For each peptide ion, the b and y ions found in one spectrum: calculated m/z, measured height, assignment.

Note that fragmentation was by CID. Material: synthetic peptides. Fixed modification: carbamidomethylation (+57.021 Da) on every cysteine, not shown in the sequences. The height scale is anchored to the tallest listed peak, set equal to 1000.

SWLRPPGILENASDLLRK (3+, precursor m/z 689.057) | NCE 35
mz 265.195 intensity 56 (y4^2)
mz 272.156 intensity 7 (b4^2)
mz 274.119 intensity 241 (b2)
mz 303.214 intensity 58 (y2)
mz 320.682 intensity 5 (b5^2)
mz 322.708 intensity 22 (y5^2)
mz 366.224 intensity 93 (y6^2)
mz 369.208 intensity 9 (b6^2)
mz 387.203 intensity 32 (b3)
mz 416.298 intensity 109 (y3)
mz 454.261 intensity 262 (b8^2)
mz 458.764 intensity 251 (y8^2)
mz 510.803 intensity 352 (b9^2)
mz 523.285 intensity 137 (y9^2)
mz 529.382 intensity 471 (y4)
mz 543.304 intensity 563 (b4)
mz 575.324 intensity 428 (b10^2)
mz 579.828 intensity 276 (y10^2)
mz 632.346 intensity 254 (b11^2)
mz 636.370 intensity 83 (y11^2)
mz 640.357 intensity 97 (b5)
mz 644.409 intensity 368 (y5)
mz 667.864 intensity 718 (b12^2)
mz 711.380 intensity 68 (b13^2)
mz 713.407 intensity 95 (y13^2)
mz 731.441 intensity 1000 (y6)
mz 761.933 intensity 463 (y14^2)
mz 768.894 intensity 126 (b14^2)
mz 794.431 intensity 174 (b7)
mz 802.478 intensity 376 (y7)
mz 825.436 intensity 106 (b15^2)
mz 839.984 intensity 290 (y15^2)
mz 881.978 intensity 105 (b16^2)
mz 907.515 intensity 990 (b8)
mz 916.521 intensity 638 (y8)
mz 989.565 intensity 28 (y17^2)
mz 1020.599 intensity 436 (b9)
mz 1045.564 intensity 374 (y9)
mz 1149.641 intensity 261 (b10)
mz 1158.648 intensity 76 (y10)
mz 1263.684 intensity 72 (b11)
mz 1328.753 intensity 12 (y12)
mz 1334.722 intensity 35 (b12)
mz 1421.754 intensity 3 (b13)
mz 1522.859 intensity 6 (y14)
mz 1536.781 intensity 32 (b14)
mz 1649.865 intensity 6 (b15)

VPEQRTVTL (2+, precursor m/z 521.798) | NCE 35
mz 197.128 intensity 20 (b2)
mz 233.150 intensity 108 (y2)
mz 295.187 intensity 1 (y5^2)
mz 326.171 intensity 16 (b3)
mz 332.218 intensity 4 (y3)
mz 356.193 intensity 41 (b6^2)
mz 359.216 intensity 1 (y6^2)
mz 405.727 intensity 46 (b7^2)
mz 423.738 intensity 7 (y7^2)
mz 433.266 intensity 10 (y4)
mz 454.230 intensity 19 (b4)
mz 456.251 intensity 135 (b8^2)
mz 472.264 intensity 1000 (y8^2)
mz 589.367 intensity 26 (y5)
mz 610.331 intensity 15 (b5)
mz 711.378 intensity 46 (b6)
mz 717.425 intensity 49 (y6)
mz 810.447 intensity 160 (b7)
mz 846.468 intensity 104 (y7)
mz 911.495 intensity 12 (b8)
mz 943.521 intensity 40 (y8)

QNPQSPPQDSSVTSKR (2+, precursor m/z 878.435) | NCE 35
mz 390.246 intensity 7 (y3)
mz 440.230 intensity 7 (y8^2)
mz 468.220 intensity 19 (b4)
mz 491.294 intensity 54 (y4)
mz 504.259 intensity 6 (y9^2)
mz 552.786 intensity 15 (y10^2)
mz 555.252 intensity 35 (b5)
mz 590.362 intensity 41 (y5)
mz 601.312 intensity 313 (y11^2)
mz 644.828 intensity 45 (y12^2)
mz 652.305 intensity 17 (b6)
mz 677.394 intensity 45 (y6)
mz 749.358 intensity 89 (b7)
mz 757.384 intensity 1000 (y14^2)
mz 764.426 intensity 469 (y7)
mz 791.379 intensity 36 (b15^2)
mz 814.405 intensity 293 (y15^2)
mz 992.443 intensity 60 (b9)
mz 1079.475 intensity 9 (b10)
mz 1104.564 intensity 116 (y10)
mz 1201.617 intensity 935 (y11)
mz 1288.649 intensity 130 (y12)
mz 1416.708 intensity 14 (y13)
mz 1513.760 intensity 37 (y14)
mz 1581.750 intensity 31 (b15)
mz 1627.803 intensity 11 (y15)

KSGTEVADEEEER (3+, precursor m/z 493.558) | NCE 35
mz 152.584 intensity 1 (y2^2)
mz 175.119 intensity 129 (y1)
mz 216.134 intensity 15 (b2)
mz 217.106 intensity 37 (y3^2)
mz 252.127 intensity 10 (b5^2)
mz 273.156 intensity 51 (b3)
mz 281.627 intensity 93 (y4^2)
mz 301.661 intensity 170 (b6^2)
mz 304.162 intensity 312 (y2)
mz 337.179 intensity 581 (b7^2)
mz 346.148 intensity 166 (y5^2)
mz 374.203 intensity 73 (b4)
mz 394.693 intensity 762 (b8^2)
mz 403.662 intensity 809 (y6^2)
mz 433.204 intensity 874 (y3)
mz 439.180 intensity 600 (y7^2)
mz 459.214 intensity 653 (b9^2)
mz 488.715 intensity 9 (y8^2)
mz 503.246 intensity 359 (b5)
mz 523.735 intensity 472 (b10^2)
mz 553.236 intensity 16 (y9^2)
mz 562.247 intensity 871 (y4)
mz 588.257 intensity 271 (b11^2)
mz 602.314 intensity 1000 (b6)
mz 632.270 intensity 33 (y11^2)
mz 652.778 intensity 218 (b12^2)
mz 673.352 intensity 784 (b7)
mz 675.786 intensity 73 (y12^2)
mz 691.289 intensity 372 (y5)
mz 788.378 intensity 424 (b8)
mz 806.316 intensity 622 (y6)
mz 877.353 intensity 137 (y7)
mz 917.421 intensity 119 (b9)
mz 976.422 intensity 5 (y8)
mz 1046.464 intensity 13 (b10)
mz 1105.464 intensity 1 (y9)
mz 1206.512 intensity 1 (y10)

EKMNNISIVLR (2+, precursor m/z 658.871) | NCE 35
mz 258.145 intensity 36 (b2)
mz 288.203 intensity 147 (y2)
mz 309.139 intensity 3 (b5^2)
mz 365.681 intensity 2 (b6^2)
mz 387.271 intensity 337 (y3)
mz 389.185 intensity 215 (b3)
mz 409.197 intensity 4 (b7^2)
mz 465.739 intensity 1 (b8^2)
mz 500.355 intensity 162 (y4)
mz 503.228 intensity 65 (b4)
mz 530.303 intensity 19 (y9^2)
mz 587.388 intensity 1000 (y5)
mz 594.350 intensity 303 (y10^2)
mz 617.271 intensity 50 (b5)
mz 700.472 intensity 376 (y6)
mz 730.355 intensity 76 (b6)
mz 814.515 intensity 273 (y7)
mz 817.387 intensity 39 (b7)
mz 928.557 intensity 611 (y8)
mz 930.471 intensity 81 (b8)
mz 1029.540 intensity 58 (b9)
mz 1059.598 intensity 925 (y9)
mz 1142.624 intensity 95 (b10)
mz 1187.693 intensity 9 (y10)

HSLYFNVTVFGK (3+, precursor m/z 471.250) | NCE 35
mz 147.113 intensity 3 (y1)
mz 204.134 intensity 21 (y2)
mz 225.098 intensity 22 (b2)
mz 225.639 intensity 22 (y4^2)
mz 251.126 intensity 4 (b4^2)
mz 276.163 intensity 69 (y5^2)
mz 324.661 intensity 77 (b5^2)
mz 325.697 intensity 75 (y6^2)
mz 338.182 intensity 19 (b3)
mz 351.203 intensity 129 (y3)
mz 381.682 intensity 220 (b6^2)
mz 382.719 intensity 116 (y7^2)
mz 431.216 intensity 576 (b7^2)
mz 450.271 intensity 381 (y4)
mz 456.253 intensity 78 (y8^2)
mz 481.740 intensity 88 (b8^2)
mz 501.246 intensity 258 (b4)
mz 531.274 intensity 38 (b9^2)
mz 551.319 intensity 1000 (y5)
mz 594.327 intensity 14 (y10^2)
mz 604.809 intensity 54 (b10^2)
mz 633.319 intensity 23 (b11^2)
mz 648.314 intensity 146 (b5)
mz 650.387 intensity 158 (y6)
mz 762.357 intensity 446 (b6)
mz 764.430 intensity 75 (y7)
mz 861.425 intensity 59 (b7)
mz 911.499 intensity 1 (y8)
mz 962.473 intensity 1 (b8)
mz 1061.542 intensity 3 (b9)

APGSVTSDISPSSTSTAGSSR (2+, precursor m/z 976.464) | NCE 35
mz 313.151 intensity 9 (b4)
mz 349.183 intensity 12 (y3)
mz 406.204 intensity 59 (y4)
mz 412.219 intensity 33 (b5)
mz 470.720 intensity 11 (y10^2)
mz 477.242 intensity 38 (y5)
mz 513.267 intensity 20 (b6)
mz 519.247 intensity 7 (y11^2)
mz 562.763 intensity 16 (y12^2)
mz 578.289 intensity 37 (y6)
mz 600.299 intensity 15 (b7)
mz 619.305 intensity 3 (y13^2)
mz 665.321 intensity 66 (y7)
mz 676.818 intensity 7 (y14^2)
mz 715.326 intensity 140 (b8)
mz 720.334 intensity 4 (y15^2)
mz 766.369 intensity 101 (y8)
mz 770.858 intensity 4 (y16^2)
mz 828.410 intensity 189 (b9)
mz 853.401 intensity 62 (y9)
mz 863.908 intensity 5 (y18^2)
mz 892.419 intensity 20 (y19^2)
mz 915.442 intensity 163 (b10)
mz 940.945 intensity 171 (y20^2)
mz 1012.495 intensity 10 (b11)
mz 1037.486 intensity 1000 (y11)
mz 1099.527 intensity 15 (b12)
mz 1124.518 intensity 965 (y12)
mz 1186.559 intensity 20 (b13)
mz 1237.602 intensity 308 (y13)
mz 1287.606 intensity 24 (b14)
mz 1352.629 intensity 149 (y14)
mz 1374.638 intensity 12 (b15)
mz 1439.661 intensity 199 (y15)
mz 1475.686 intensity 15 (b16)
mz 1540.708 intensity 258 (y16)
mz 1546.723 intensity 35 (b17)
mz 1603.745 intensity 11 (b18)
mz 1639.777 intensity 28 (y17)
mz 1690.777 intensity 9 (b19)
mz 1726.809 intensity 6 (y18)
mz 1777.809 intensity 6 (b20)
mz 1783.830 intensity 30 (y19)

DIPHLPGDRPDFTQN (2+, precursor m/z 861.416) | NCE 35
mz 261.119 intensity 4 (y2)
mz 326.171 intensity 4 (b3)
mz 362.167 intensity 4 (y3)
mz 423.211 intensity 1 (b8^2)
mz 439.212 intensity 2 (y7^2)
mz 463.230 intensity 106 (b4)
mz 501.262 intensity 2 (b9^2)
mz 509.235 intensity 21 (y4)
mz 573.762 intensity 6 (y10^2)
mz 576.314 intensity 235 (b5)
mz 607.302 intensity 10 (b11^2)
mz 624.262 intensity 5 (y5)
mz 630.304 intensity 17 (y11^2)
mz 673.367 intensity 7 (b6)
mz 680.836 intensity 7 (b12^2)
mz 698.834 intensity 59 (y12^2)
mz 721.315 intensity 32 (y6)
mz 730.388 intensity 17 (b7)
mz 731.360 intensity 16 (b13^2)
mz 747.360 intensity 1000 (y13^2)
mz 795.389 intensity 178 (b14^2)
mz 803.902 intensity 236 (y14^2)
mz 845.415 intensity 46 (b8)
mz 877.416 intensity 76 (y7)
mz 992.443 intensity 8 (y8)
mz 1001.516 intensity 24 (b9)
mz 1049.465 intensity 22 (y9)
mz 1098.569 intensity 4 (b10)
mz 1146.517 intensity 890 (y10)
mz 1213.596 intensity 49 (b11)
mz 1259.601 intensity 117 (y11)
mz 1360.664 intensity 11 (b12)
mz 1396.660 intensity 21 (y12)
mz 1461.712 intensity 8 (b13)
mz 1493.713 intensity 10 (y13)
mz 1589.771 intensity 1 (b14)

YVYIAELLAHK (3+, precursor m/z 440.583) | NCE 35
mz 147.113 intensity 3 (y1)
mz 178.108 intensity 1 (y3^2)
mz 263.139 intensity 92 (b2)
mz 284.172 intensity 3 (y2)
mz 291.192 intensity 16 (y5^2)
mz 355.209 intensity 18 (y3)
mz 391.232 intensity 9 (y7^2)
mz 426.202 intensity 28 (b3)
mz 447.774 intensity 9 (y8^2)
mz 468.293 intensity 12 (y4)
mz 529.306 intensity 1000 (y9^2)
mz 539.286 intensity 3 (b4)
mz 578.840 intensity 102 (y10^2)
mz 581.377 intensity 14 (y5)
mz 587.319 intensity 3 (b10^2)
mz 610.324 intensity 2 (b5)
mz 710.420 intensity 6 (y6)
mz 739.366 intensity 10 (b6)
mz 781.457 intensity 20 (y7)
mz 852.450 intensity 3 (b7)
mz 894.541 intensity 1 (y8)
mz 1057.604 intensity 1 (y9)

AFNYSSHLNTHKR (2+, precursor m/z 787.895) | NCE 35
mz 303.214 intensity 91 (y2)
mz 333.156 intensity 33 (b3)
mz 404.175 intensity 66 (b7^2)
mz 440.273 intensity 214 (y3)
mz 453.257 intensity 195 (y7^2)
mz 496.219 intensity 105 (b4)
mz 496.773 intensity 105 (y8^2)
mz 540.289 intensity 90 (y9^2)
mz 541.320 intensity 440 (y4)
mz 568.262 intensity 64 (b10^2)
mz 583.251 intensity 439 (b5)
mz 621.821 intensity 193 (y10^2)
mz 655.363 intensity 1000 (y5)
mz 678.842 intensity 506 (y11^2)
mz 752.376 intensity 527 (y12^2)
mz 768.448 intensity 718 (y6)
mz 807.342 intensity 122 (b7)
mz 905.506 intensity 797 (y7)
mz 920.426 intensity 372 (b8)
mz 992.538 intensity 428 (y8)
mz 1034.469 intensity 292 (b9)
mz 1079.570 intensity 927 (y9)
mz 1135.517 intensity 110 (b10)
mz 1242.634 intensity 178 (y10)
mz 1272.576 intensity 68 (b11)
mz 1356.677 intensity 91 (y11)
mz 1400.671 intensity 667 (b12)

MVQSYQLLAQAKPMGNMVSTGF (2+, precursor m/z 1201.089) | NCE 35
mz 359.175 intensity 6 (b3)
mz 411.187 intensity 32 (y4)
mz 446.207 intensity 4 (b4)
mz 510.256 intensity 21 (y5)
mz 609.270 intensity 22 (b5)
mz 620.297 intensity 11 (y12^2)
mz 641.296 intensity 20 (y6)
mz 681.366 intensity 1 (b12^2)
mz 684.326 intensity 10 (y13^2)
mz 737.329 intensity 32 (b6)
mz 755.339 intensity 14 (y7)
mz 776.387 intensity 15 (y15^2)
mz 795.413 intensity 4 (b14^2)
mz 812.361 intensity 46 (y8)
mz 823.923 intensity 12 (b15^2)
mz 832.929 intensity 42 (y16^2)
mz 850.413 intensity 91 (b7)
mz 880.945 intensity 23 (b16^2)
mz 896.958 intensity 14 (y17^2)
mz 943.401 intensity 11 (y9)
mz 946.465 intensity 228 (b17^2)
mz 963.497 intensity 205 (b8)
mz 995.999 intensity 355 (b18^2)
mz 1022.006 intensity 15 (y19^2)
mz 1034.534 intensity 309 (b9)
mz 1039.515 intensity 63 (b19^2)
mz 1040.454 intensity 1000 (y10)
mz 1086.035 intensity 79 (y20^2)
mz 1090.039 intensity 52 (b20^2)
mz 1118.550 intensity 55 (b21^2)
mz 1135.569 intensity 48 (y21^2)
mz 1162.593 intensity 221 (b10)
mz 1168.549 intensity 463 (y11)
mz 1233.630 intensity 710 (b11)
mz 1239.586 intensity 283 (y12)
mz 1361.725 intensity 223 (b12)
mz 1367.645 intensity 223 (y13)
mz 1438.682 intensity 349 (y14)
mz 1458.777 intensity 6 (b13)
mz 1551.766 intensity 114 (y15)
mz 1589.818 intensity 82 (b14)
mz 1646.839 intensity 30 (b15)
mz 1664.850 intensity 75 (y16)
mz 1760.882 intensity 54 (b16)
mz 1792.908 intensity 37 (y17)
mz 1891.923 intensity 90 (b17)
mz 1955.972 intensity 4 (y18)
mz 1990.991 intensity 183 (b18)